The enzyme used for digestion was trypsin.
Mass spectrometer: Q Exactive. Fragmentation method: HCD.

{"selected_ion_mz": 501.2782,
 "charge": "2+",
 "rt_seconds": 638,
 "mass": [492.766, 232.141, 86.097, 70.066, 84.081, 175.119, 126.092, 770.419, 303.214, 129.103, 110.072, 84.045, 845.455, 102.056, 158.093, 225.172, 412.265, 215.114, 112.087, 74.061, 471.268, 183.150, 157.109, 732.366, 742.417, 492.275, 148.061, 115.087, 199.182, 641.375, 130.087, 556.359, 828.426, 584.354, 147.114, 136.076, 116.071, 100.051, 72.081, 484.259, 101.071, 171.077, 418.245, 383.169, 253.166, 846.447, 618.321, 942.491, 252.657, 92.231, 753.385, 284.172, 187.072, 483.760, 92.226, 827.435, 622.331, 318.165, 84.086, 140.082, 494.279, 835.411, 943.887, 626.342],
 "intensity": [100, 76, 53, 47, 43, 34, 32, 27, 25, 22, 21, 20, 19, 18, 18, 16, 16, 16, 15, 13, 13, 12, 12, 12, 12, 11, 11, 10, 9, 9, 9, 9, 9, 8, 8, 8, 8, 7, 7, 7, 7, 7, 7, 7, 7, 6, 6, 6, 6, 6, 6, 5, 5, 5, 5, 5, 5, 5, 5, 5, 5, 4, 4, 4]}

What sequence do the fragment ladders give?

Precursor: m/z 501.2782; charge: 2+; neutral mass: 1000.542 Da.

y ladder, read from the C-terminal end, beginning with water plus a proton (19.018):
y1 175.119: +156.101 = R
y2 232.141: +57.022 = G
y? 618.321: +386.180 = residues not identified by this step
y? 732.366: +114.045 = N
y? 845.455: +113.089 = L/I
MH+ minus the last y ion: 156.09 = R

b series from the N-terminal end, starting value H+ (1.007):
b? 471.268: +470.261 = residues not identified by this step
b? 584.354: +113.086 = L/I
b? 641.375: +57.021 = G
b? 770.419: +129.044 = E
b? 827.435: +57.016 = G
Subtract the last b ion from the whole peptide (MH+, less water): 156.10 = R

Given the precursor mass, the b ion at 471.268 and the y ion at 618.321 break bonds that are 87.03 apart: S

The peptide assignment is RINSIGEGR, for which the calculated mass is 1000.541 Da. Caveat: nothing in these steps tells L from I.

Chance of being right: 0.99
Fragment assignments: 175.119 is y1; 232.141 is y2; 618.321 is y6; 732.366 is y7; 845.455 is y8; 471.268 is b4; 584.354 is b5; 641.375 is b6; 770.419 is b7; 827.435 is b8; 157.109 is y1-H2O; 158.093 is y1-NH3; 215.114 is y2-NH3; 828.426 is y8-NH3; 253.166 is b2-NH3; 753.385 is b7-NH3; 556.359 is a5; 742.417 is a7; 492.275 is precursor-H2O(2+); 492.766 is precursor-NH3(2+); 187.072 is internal GE; 84.045 is imm E-H2O; 86.097 is imm L/I; 102.056 is imm E; 112.087 is imm R-NH3